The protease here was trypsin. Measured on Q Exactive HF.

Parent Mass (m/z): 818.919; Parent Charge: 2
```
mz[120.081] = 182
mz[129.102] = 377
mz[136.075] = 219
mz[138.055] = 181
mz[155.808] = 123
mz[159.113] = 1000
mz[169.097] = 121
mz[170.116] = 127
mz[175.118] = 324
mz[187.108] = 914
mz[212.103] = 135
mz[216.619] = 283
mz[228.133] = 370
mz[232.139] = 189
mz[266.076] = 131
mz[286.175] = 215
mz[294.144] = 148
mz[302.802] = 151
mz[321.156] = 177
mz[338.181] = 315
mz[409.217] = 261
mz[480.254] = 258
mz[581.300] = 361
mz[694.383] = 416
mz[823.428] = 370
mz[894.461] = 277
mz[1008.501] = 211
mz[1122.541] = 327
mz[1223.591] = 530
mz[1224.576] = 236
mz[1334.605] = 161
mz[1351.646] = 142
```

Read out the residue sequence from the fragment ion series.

The precursor appears at m/z 818.919 with charge 2+; its neutral mass is 1635.823 Da.

The y-ion series, read from the C-terminus, with a start of 19.018 (water plus a proton):
y1 175.118: +156.100 = R
y2 338.181: +163.063 = Y
y3 409.217: +71.036 = A
y4 480.254: +71.037 = A
y5 581.300: +101.046 = T
y6 694.383: +113.083 = L/I
y7 823.428: +129.045 = E
y8 894.461: +71.033 = A
y9 1008.501: +114.040 = N
y10 1122.541: +114.040 = N
y11 1223.591: +101.050 = T
y12 1351.646: +128.055 = Q
The whole peptide (MH+) lies 285.18 above the last y ion, matching a gap that this step does not resolve

b series, read from the N-terminus, starting from a proton (1.007):
b2 187.108: +186.101 = tentatively S + V, order unknown
b3 286.175: +99.067 = V

That gives [186.101]VQTNNAELTAAYR; these steps do not settle the rest. Mass does not tell L from I, so L stands for either.

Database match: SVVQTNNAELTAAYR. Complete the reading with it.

186.101 Da is SV, whose residues add up to 186.100.
Total: 1635.822 Da calculated, 1635.823 Da from the precursor.

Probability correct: 99%
Peaks accounted for:
159.113 → a2
187.108 → b2
1223.591 → y11
694.383 → y6
228.133 → internal VQ
823.428 → y7
581.300 → y5
1122.541 → y10
175.118 → y1
338.181 → y2
894.461 → y8
409.217 → y3
480.254 → y4
136.075 → Y immonium
286.175 → b3
1008.501 → y9
321.156 → y2-NH3
1334.605 → y12-NH3
1351.646 → y12
169.097 → b2-H2O